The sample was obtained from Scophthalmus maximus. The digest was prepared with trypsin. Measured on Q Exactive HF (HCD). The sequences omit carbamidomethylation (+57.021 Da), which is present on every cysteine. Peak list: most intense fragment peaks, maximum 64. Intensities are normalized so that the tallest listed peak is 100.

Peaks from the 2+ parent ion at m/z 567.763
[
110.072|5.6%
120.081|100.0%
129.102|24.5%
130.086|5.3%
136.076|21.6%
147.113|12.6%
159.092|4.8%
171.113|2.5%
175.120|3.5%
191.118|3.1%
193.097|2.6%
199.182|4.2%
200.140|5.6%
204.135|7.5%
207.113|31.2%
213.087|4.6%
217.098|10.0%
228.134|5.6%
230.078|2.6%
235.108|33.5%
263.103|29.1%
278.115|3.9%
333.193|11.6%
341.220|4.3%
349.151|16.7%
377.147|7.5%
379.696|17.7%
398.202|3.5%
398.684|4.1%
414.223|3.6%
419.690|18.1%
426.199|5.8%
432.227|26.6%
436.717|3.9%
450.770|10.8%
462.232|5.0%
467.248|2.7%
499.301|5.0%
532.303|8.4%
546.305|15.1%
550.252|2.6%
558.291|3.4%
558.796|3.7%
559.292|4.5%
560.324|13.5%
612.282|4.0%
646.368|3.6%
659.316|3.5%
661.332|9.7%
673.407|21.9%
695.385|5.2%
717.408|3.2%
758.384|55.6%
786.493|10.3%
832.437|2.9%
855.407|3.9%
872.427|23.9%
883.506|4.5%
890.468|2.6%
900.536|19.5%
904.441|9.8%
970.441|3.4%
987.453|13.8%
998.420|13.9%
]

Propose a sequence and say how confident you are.
1) FDNPDGGVWK, 99%

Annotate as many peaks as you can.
{"immonium F": 120.081, "y1-H2O": 129.102, "y1-NH3": 130.086, "y1": 147.113, "immonium W": 159.092, "internal PD": 213.087, "internal DN": 230.078, "a2": 235.108, "b2": 263.103, "y2": 333.193, "a3": 349.151, "b3": 377.147, "y7^2": 379.696, "internal PDGGV": 426.199, "y8^2": 436.717, "y5": 546.305, "internal PDGGVW": 612.282, "y6": 661.332, "y7": 758.384, "y8-NH3": 855.407, "y8": 872.427, "y9": 987.453}
Apparently also in the isolation window: AYNLLKPMGK, 2+, precursor 567.82. Ions: y2 204.135, y4 432.227, b4 462.232, y5 560.324, y6 673.407, y7 786.493, y8 900.536